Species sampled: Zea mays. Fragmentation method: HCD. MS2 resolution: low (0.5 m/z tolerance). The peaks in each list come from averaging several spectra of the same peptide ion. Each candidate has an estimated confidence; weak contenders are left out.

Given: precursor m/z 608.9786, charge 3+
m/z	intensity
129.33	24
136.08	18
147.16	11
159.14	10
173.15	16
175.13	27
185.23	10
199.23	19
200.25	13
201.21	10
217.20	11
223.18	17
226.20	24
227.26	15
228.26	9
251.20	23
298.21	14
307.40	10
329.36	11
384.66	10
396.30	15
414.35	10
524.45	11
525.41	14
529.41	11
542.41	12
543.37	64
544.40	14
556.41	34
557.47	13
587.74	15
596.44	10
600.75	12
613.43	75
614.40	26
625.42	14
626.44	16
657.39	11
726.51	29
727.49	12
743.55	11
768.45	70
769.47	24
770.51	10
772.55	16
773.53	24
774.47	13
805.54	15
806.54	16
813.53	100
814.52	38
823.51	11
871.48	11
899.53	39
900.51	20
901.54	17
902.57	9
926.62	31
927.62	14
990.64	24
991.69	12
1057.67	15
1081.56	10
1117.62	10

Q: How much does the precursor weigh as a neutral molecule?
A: 1823.914 Da, which is the difference m/z − 1.00728 multiplied by 3.

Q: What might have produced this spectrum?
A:
* HLYEPQMISIGPFHR: 0.99

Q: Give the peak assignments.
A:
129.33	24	unassigned
136.08	18	Imm-Y
147.16	11	unassigned
159.14	10	unassigned
173.15	16	unassigned
175.13	27	y1
185.23	10	unassigned
199.23	19	unassigned
200.25	13	unassigned
201.21	10	unassigned
217.20	11	unassigned
223.18	17	a2
226.20	24	unassigned
227.26	15	unassigned
228.26	9	unassigned
251.20	23	b2
298.21	14	unassigned
307.40	10	y5++
329.36	11	unassigned
384.66	10	unassigned
396.30	15	b3-H2O or y10+++
414.35	10	b3
524.45	11	unassigned
525.41	14	unassigned
529.41	11	y9++
542.41	12	unassigned
543.37	64	b4
544.40	14	b4 M+1
556.41	34	y4
557.47	13	y4 M+1
587.74	15	unassigned
596.44	10	unassigned
600.75	12	unassigned
613.43	75	y5
614.40	26	y5 M+1
625.42	14	unassigned
626.44	16	b11-H2O++
657.39	11	unassigned
726.51	29	y6
727.49	12	y6 M+1
743.55	11	unassigned
768.45	70	b6
769.47	24	b6 M+1
770.51	10	unassigned
772.55	16	unassigned
773.53	24	unassigned
774.47	13	unassigned
805.54	15	unassigned
806.54	16	unassigned
813.53	100	y7
814.52	38	y7 M+1
823.51	11	unassigned
871.48	11	unassigned
899.53	39	b7
900.51	20	b7 M+1
901.54	17	unassigned
902.57	9	unassigned
926.62	31	y8
927.62	14	y8 M+1
990.64	24	unassigned
991.69	12	unassigned
1057.67	15	y9
1081.56	10	unassigned
1117.62	10	unassigned